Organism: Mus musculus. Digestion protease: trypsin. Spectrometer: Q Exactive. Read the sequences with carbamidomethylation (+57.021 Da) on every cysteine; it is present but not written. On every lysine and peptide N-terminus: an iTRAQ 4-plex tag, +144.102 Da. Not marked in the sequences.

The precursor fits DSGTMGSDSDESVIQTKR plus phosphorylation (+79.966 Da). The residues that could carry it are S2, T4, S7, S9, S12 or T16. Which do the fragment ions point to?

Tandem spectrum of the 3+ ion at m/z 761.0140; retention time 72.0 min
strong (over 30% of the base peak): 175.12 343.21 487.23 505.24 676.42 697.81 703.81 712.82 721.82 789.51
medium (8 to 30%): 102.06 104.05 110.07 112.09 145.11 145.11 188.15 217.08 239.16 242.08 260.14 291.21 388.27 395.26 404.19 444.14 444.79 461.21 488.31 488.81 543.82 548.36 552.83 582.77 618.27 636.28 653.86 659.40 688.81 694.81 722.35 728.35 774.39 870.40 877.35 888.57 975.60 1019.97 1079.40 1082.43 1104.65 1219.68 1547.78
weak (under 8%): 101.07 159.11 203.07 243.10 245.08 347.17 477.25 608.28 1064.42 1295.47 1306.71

Assigned site S7: DSGTMGS[Phospho]DSDESVIQTKR. There is a fit between y10++ at 653.86 and y10 at 1306.71 and S7, and none between y10++ at 653.86 and y10 at 1306.71 and S9. S7, not T4, is consistent with b4 at 505.24 and b5 at 636.28. Judged by b3 at 404.19, b4 at 505.24 and b5 at 636.28, the fit is to S7 and not to S2.

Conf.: 99%
Assignments: 101.07: imm(Q); 102.06: imm(E); 104.05: imm(M); 112.09: imm(R-NH3); 145.11: whole tag; 175.12: y1; 203.07: int DS; 217.08: int ES; 245.08: int DE; 260.14: b1; 347.17: b2; 395.26: y5++; 404.19: b3; 444.79: y6++; 477.25: a4; 487.23: b4-H2O; 488.31: y7++; 488.81: y7++ isotope; 505.24: b4; 543.82: y8-H2O++; 548.36: y3; 552.83: y8++; 608.28: a5; 618.27: b5-H2O; 636.28: b5; 653.86: y10++; 659.40: y4-NH3; 676.42: y4; 728.35: precursor-H3PO4+++; 774.39: y13-H3PO4++; 789.51: y5; 877.35: b8-H3PO4; 888.57: y6; 975.60: y7; 1079.40: b10-H3PO4; 1104.65: y8; 1219.68: y9; 1295.47: b12-H3PO4; 1306.71: y10; 1547.78: y13-H3PO4